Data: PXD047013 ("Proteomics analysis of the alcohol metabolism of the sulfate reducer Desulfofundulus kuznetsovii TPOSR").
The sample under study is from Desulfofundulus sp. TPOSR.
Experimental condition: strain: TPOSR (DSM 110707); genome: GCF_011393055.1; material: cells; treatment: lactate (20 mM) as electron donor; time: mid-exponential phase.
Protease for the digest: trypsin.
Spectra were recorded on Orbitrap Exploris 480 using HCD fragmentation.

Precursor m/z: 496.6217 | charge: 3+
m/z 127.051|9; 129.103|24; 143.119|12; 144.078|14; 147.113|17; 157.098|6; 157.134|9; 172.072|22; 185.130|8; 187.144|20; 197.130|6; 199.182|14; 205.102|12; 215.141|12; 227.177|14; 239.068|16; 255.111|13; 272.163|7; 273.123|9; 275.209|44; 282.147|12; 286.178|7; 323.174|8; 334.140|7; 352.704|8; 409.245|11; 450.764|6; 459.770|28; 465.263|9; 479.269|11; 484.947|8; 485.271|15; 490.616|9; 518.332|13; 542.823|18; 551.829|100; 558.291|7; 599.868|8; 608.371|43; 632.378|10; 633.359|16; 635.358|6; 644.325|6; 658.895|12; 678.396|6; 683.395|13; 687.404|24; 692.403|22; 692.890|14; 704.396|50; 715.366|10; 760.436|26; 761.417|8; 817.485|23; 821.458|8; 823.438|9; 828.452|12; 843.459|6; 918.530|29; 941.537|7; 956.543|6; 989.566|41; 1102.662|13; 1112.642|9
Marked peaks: y1-H2O 129.103; a2 144.078; y1 147.113; int(LA-CO) 157.134; b2 172.072; int(LA) 185.130; int(TI-CO) 187.144; int(TI-H2O) 197.130; int(IL-CO) 199.182; int(TI) 215.141; int(IL) 227.177; b3-H2O 255.111; int(GTI) 272.163; b3 273.123; y2 275.209; int(LAT) 286.178; y6(2+) 352.704; y7(2+) 409.245; y8-H2O(2+) 450.764; y8(2+) 459.770; p-H2O(3+) 490.616; y4 518.332; y10-H2O(2+) 542.823; y10(2+) 551.829; y11(2+) 608.371; y5 633.359; y12(2+) 658.895; y13-H2O(2+) 678.396; y13(2+) 687.404; y6 704.396; y7 817.485; y8 918.530; y9 989.566; y10 1102.662
Rank 1: NGTILATIADKDKK, probability 0.99
Modifications: none | Formula: C64H114N18O22 | Monoisotopic mass: 1486.8355 Da | Precursor mass error: +5.2 ppm | Share of listed intensity explained: 69% | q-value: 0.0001 | Residues the ladder does not order: K11-D12